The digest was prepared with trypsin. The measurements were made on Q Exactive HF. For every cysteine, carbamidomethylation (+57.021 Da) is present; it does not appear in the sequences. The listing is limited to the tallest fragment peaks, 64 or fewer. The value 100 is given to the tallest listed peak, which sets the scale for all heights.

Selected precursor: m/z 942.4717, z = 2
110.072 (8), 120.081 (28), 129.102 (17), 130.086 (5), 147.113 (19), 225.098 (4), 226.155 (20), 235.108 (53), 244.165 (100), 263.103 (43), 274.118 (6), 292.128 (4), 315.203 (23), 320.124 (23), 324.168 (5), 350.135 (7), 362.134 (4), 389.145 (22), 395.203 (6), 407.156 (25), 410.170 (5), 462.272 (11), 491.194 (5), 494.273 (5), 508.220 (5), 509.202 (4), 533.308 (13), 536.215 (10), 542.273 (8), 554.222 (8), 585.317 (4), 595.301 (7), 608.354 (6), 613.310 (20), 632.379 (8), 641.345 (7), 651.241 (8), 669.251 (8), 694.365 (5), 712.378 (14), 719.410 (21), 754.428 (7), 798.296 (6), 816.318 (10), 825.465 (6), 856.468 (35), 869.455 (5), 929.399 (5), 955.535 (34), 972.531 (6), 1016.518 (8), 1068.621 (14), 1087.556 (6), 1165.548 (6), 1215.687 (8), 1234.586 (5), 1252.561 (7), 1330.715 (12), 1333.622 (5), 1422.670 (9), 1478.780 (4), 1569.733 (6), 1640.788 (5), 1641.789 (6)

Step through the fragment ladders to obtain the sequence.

The neutral mass of the precursor (m/z 942.4717, 2+) is 1882.929 Da.

Series: y; read from: C-terminus; start: water plus a proton (19.018):
y1 147.113: +128.095 = K
y2 244.165: +97.052 = P
y3 315.203: +71.038 = A
y4 462.272: +147.069 = F
y5 533.308: +71.036 = A
y6 632.379: +99.071 = V
y7 719.410: +87.031 = S
y8 856.468: +137.058 = H
y9 955.535: +99.067 = V
y10 1068.621: +113.086 = L/I
y11 1215.687: +147.066 = F
y12 1330.715: +115.028 = D
Going from the last y ion to the whole peptide (MH+): 553.22 = residues not identified by this step

b ions read from the N-terminal end; the starting point is a proton (1.007):
b2 263.103: +262.096 = a gap (could be D + F, or M + M, in either order)
b3 320.124: +57.021 = G
b4 407.156: +87.032 = S
b5 554.222: +147.066 = F
b6 669.251: +115.029 = D
b7 816.318: +147.067 = F
b8 929.399: +113.081 = L/I
b(n) 1252.561: +323.162 = residues not identified by this step
b(n) 1422.670: +170.109 = a gap (could be A + V, or G + L/I, in either order)
b(n) 1569.733: +147.063 = F
b(n) 1640.788: +71.055 = A
End of the b ladder to MH+ - H2O: 225.14 = a gap (could be K + P, in either order)

Combined: <262.096>GSFDFLVHSVAFAPK. These steps give only the mass of each gap. Mass does not tell L from I, so L stands for either.

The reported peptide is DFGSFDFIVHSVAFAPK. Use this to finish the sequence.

Gap 262.096 -> DF (262.095)
The whole peptide comes to 1882.925 Da, against 1882.929 measured.

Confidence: 99%
Fragment matches: 147.113 is y(1)+, 244.165 is y(2)+, 315.203 is y(3)+, 462.272 is y(4)+, 533.308 is y(5)+, 632.379 is y(6)+, 719.410 is y(7)+, 856.468 is y(8)+, 955.535 is y(9)+, 1068.621 is y(10)+, 1215.687 is y(11)+, 1330.715 is y(12)+, 263.103 is b(2)+, 320.124 is b(3)+, 407.156 is b(4)+, 554.222 is b(5)+, 669.251 is b(6)+, 816.318 is b(7)+, 929.399 is b(8)+, 1252.561 is b(11)+, 1422.670 is b(13)+, 1569.733 is b(14)+, 1640.788 is b(15)+, 129.102 is y(1)-H2O+, 130.086 is y(1)-NH3+, 226.155 is y(2)-H2O+, 389.145 is b(4)-H2O+, 536.215 is b(5)-H2O+, 651.241 is b(6)-H2O+, 1333.622 is b(12)-H2O+, 235.108 is a(2)+, 292.128 is a(3)+, 225.098 is internal-HS, 324.168 is internal-VHS, 350.135 is internal-SFD, 395.203 is internal-HSVA, 410.170 is internal-FDF, 110.072 is imm H, 120.081 is imm F, 1641.789 is b(15)+ iso1